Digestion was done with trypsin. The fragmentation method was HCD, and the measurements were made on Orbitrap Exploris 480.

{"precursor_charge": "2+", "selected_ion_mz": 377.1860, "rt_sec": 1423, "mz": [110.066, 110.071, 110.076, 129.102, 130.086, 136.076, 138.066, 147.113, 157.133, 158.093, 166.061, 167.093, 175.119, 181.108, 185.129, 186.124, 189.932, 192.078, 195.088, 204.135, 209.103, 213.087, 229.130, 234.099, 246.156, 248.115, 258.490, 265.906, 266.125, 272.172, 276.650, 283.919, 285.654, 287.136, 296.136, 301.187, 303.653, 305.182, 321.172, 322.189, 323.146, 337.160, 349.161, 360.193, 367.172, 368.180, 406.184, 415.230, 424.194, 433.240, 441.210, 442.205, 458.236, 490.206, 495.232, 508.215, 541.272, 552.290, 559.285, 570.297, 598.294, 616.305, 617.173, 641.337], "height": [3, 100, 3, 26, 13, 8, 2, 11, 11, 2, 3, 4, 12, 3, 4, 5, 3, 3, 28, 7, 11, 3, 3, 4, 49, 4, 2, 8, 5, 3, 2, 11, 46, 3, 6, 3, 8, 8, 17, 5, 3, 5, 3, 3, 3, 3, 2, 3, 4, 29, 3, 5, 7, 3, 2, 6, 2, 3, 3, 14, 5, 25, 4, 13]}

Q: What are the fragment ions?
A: [(175.119, "y_1 +R"), (246.156, "y_2 +A"), (458.236, "y_4 +PD"), (559.285, "y_5 +T"), (616.305, "y_6 +G"), (195.088, "b_2 +HG"), (296.136, "b_3 +T"), (508.215, "b_5 +PD"), (158.093, "y_1-17"), (229.130, "y_2-17"), (441.210, "y_4-17"), (541.272, "y_5-18"), (598.294, "y_6-18"), (490.206, "b_5-18"), (167.093, "a_2"), (368.180, "precursor-18(2+)"), (213.087, "internal PD"), (110.071, "immonium H")]

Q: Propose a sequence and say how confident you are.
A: {"HGTPDAR": 0.99}

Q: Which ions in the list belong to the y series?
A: y1, y2, y4, y5 and y6.

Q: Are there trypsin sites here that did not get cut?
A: No.